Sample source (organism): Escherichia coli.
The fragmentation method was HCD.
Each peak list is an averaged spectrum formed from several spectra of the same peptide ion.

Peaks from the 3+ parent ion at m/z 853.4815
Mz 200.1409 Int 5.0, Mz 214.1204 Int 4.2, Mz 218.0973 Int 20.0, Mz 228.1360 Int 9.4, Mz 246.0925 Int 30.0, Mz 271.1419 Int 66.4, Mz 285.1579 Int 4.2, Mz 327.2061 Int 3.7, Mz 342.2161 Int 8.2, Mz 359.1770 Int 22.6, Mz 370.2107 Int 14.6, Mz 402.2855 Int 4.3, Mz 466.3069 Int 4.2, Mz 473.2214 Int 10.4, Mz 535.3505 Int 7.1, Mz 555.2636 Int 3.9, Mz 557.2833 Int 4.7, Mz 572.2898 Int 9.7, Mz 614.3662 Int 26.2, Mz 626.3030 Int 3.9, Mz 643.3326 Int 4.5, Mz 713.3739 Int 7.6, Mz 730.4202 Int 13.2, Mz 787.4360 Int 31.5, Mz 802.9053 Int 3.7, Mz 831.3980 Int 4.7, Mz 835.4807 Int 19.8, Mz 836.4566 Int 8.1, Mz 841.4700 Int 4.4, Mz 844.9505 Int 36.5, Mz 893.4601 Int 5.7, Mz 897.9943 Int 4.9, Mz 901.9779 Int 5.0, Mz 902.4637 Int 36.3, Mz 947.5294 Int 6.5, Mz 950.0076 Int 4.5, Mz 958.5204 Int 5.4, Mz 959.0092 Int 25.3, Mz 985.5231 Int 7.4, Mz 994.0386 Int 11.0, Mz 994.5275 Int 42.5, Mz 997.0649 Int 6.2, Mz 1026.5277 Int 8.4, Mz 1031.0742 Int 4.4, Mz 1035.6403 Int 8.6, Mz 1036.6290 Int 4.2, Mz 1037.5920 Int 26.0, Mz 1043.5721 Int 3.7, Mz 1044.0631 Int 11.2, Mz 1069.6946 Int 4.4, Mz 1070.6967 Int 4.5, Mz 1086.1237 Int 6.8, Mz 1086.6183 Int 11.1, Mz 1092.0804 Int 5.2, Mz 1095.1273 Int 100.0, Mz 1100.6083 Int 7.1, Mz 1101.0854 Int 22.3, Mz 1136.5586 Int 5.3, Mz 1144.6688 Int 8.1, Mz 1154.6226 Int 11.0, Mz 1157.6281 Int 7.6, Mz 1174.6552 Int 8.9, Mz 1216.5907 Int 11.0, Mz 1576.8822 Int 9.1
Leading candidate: AAQVPVVVAVNKIDKPEADPDRVK
Reliability: good, 90%
Lower-ranked matches: n/a
Modified residues: none
Molecular formula: C113H192N32O35
Calculated monoisotopic mass: 2557.4228 Da
Annotated peaks:
402.2855,y3
614.3662,y5
1026.5277,y9
1154.6226,y10
897.9943,y16^2+
947.5294,y17^2+
997.0649,y18^2+
1095.1273,y20^2+
1144.6688,y21^2+
271.1419,b3
370.2107,b4
1037.5920,y19-H2O^2+
1086.1237,y20-H2O^2+
1086.6183,y20-NH3^2+
342.2161,a4
285.1579,internal AVN
466.3069,internal PVVVA